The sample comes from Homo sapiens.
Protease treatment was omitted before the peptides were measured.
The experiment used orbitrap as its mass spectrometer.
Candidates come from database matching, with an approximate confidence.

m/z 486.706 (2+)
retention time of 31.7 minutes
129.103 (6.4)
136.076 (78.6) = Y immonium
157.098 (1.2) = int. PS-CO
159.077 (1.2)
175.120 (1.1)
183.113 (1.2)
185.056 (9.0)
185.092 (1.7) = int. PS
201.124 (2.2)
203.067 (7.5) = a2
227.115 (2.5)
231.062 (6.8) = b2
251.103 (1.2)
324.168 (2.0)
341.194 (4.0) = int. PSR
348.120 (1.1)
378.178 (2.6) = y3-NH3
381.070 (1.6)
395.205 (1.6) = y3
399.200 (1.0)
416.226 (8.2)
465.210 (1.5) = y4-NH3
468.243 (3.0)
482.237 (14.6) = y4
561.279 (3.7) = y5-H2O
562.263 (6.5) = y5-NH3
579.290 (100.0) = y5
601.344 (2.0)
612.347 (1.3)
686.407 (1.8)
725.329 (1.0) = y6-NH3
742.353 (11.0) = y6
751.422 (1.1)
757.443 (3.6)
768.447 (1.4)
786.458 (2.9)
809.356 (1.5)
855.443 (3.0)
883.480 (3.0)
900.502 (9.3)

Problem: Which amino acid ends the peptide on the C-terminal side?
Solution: The residue is tyrosine (Y).

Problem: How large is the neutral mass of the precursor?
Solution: Multiplying (m/z − 1.00728) by 2 gives a neutral mass of 971.397 Da.

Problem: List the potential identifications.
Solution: DDYPSRGY [0.99]